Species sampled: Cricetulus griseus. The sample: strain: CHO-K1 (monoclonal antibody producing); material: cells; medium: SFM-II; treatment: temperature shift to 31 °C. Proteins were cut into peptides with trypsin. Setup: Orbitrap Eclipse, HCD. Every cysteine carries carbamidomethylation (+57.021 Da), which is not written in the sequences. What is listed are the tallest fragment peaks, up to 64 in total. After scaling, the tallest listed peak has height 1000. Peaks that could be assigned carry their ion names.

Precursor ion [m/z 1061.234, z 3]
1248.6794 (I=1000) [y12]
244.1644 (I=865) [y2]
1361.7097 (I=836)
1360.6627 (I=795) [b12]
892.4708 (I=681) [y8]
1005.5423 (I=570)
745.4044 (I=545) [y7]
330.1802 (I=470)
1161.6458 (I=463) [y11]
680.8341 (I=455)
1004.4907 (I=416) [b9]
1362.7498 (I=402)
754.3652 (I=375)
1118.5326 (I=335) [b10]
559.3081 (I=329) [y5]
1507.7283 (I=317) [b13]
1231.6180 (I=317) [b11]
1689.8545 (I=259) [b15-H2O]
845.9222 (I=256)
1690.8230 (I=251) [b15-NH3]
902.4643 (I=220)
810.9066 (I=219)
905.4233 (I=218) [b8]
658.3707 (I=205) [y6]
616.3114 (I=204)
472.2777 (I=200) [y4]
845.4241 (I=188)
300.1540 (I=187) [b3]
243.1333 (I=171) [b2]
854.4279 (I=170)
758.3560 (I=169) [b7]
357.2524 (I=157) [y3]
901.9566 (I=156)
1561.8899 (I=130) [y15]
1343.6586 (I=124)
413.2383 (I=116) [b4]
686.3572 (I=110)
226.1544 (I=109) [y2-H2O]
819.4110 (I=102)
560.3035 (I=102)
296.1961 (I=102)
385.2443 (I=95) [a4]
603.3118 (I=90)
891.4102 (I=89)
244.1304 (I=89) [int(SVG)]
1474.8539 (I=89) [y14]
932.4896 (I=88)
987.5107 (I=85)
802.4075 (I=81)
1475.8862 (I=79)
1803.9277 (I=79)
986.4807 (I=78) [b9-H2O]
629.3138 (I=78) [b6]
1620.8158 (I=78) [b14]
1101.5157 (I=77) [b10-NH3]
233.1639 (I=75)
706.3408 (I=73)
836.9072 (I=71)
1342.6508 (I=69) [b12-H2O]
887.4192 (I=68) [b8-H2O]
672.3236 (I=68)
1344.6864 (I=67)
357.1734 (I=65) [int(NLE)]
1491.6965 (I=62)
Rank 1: IEGLTDEFVNLEFLSLISVGLFSVSDLPK - 0.98
Elemental formula: C148H233N31O46 | Monoisotopic mass: 3180.6846 Da | Explained intensity: 60% | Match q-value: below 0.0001 | Measured neutral mass: 3180.680 Da